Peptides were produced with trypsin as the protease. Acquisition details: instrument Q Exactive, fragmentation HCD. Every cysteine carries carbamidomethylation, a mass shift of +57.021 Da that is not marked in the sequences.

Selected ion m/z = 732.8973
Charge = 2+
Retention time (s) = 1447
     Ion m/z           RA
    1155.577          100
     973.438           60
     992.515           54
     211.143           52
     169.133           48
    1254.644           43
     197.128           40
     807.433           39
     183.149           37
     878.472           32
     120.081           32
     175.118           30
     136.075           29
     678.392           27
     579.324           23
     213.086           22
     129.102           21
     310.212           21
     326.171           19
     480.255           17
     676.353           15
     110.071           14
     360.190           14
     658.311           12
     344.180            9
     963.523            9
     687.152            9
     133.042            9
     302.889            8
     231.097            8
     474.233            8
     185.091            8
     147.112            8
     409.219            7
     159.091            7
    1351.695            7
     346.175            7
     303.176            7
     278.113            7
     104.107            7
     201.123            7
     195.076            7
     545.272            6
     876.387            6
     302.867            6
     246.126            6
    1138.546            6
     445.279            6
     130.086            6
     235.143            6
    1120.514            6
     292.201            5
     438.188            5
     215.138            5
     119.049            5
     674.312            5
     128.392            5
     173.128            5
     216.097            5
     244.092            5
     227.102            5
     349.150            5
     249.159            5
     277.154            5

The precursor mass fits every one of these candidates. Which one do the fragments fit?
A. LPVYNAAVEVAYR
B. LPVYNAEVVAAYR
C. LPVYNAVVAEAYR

Pick B, LPVYNAEVVAAYR.

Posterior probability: 0.99
Assigned peaks:
m/z 175.12: y1
m/z 409.22: y3
m/z 480.26: y4
m/z 579.32: y5
m/z 678.39: y6
m/z 807.43: y7
m/z 878.47: y8
m/z 992.52: y9
m/z 1155.58: y10
m/z 1254.64: y11
m/z 1351.70: y12
m/z 676.35: y12++
m/z 211.14: b2
m/z 310.21: b3
m/z 1138.55: y10-NH3
m/z 292.20: b3-H2O
m/z 183.15: a2
m/z 169.13: internal PV-CO
m/z 197.13: internal PV
m/z 278.11: internal YN
m/z 349.15: internal YNA
m/z 360.19: internal PVY
m/z 474.23: internal PVYN
m/z 545.27: internal PVYNA
m/z 674.31: internal PVYNAE
m/z 136.08: imm Y